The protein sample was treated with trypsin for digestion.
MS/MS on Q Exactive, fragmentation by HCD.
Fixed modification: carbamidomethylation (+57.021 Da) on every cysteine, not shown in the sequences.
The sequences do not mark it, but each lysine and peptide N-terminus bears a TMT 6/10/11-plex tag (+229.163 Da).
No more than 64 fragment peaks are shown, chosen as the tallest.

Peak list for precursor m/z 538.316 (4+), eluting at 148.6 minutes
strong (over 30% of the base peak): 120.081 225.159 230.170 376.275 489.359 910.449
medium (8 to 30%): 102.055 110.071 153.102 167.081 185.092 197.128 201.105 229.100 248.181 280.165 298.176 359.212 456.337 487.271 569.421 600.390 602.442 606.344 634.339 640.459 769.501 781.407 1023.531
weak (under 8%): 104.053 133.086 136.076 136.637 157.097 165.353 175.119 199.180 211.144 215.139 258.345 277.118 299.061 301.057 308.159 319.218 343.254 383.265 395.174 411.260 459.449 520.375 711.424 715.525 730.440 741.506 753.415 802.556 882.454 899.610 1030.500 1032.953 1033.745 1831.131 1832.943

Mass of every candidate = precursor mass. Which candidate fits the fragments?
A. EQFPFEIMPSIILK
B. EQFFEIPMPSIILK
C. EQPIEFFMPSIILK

Which one? B, EQFFEIPMPSIILK. Matched b and y ions by option: 9 for A, 12 for B and 8 for C.

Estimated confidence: 99%
Fragment ions: {"120.081": "imm(F)", "376.275": "y1", "489.359": "y2", "910.449": "b5", "230.170": "tag ion", "634.339": "b3", "487.271": "b2", "102.055": "imm(E)", "602.442": "y3", "201.105": "int(PM-CO)", "229.100": "int(PM)", "280.165": "int(PSI-H2O)", "298.176": "int(PSI)", "185.092": "int(PS)", "781.407": "b4", "167.081": "int(PS-H2O)", "1023.531": "b6", "359.212": "b1", "606.344": "a3", "899.610": "y6", "157.097": "int(PS-CO)", "882.454": "a5", "802.556": "y5", "715.525": "y4", "753.415": "a4", "277.118": "int(FE)", "211.144": "int(IP)", "104.053": "imm(M)", "411.260": "int(PSII)"}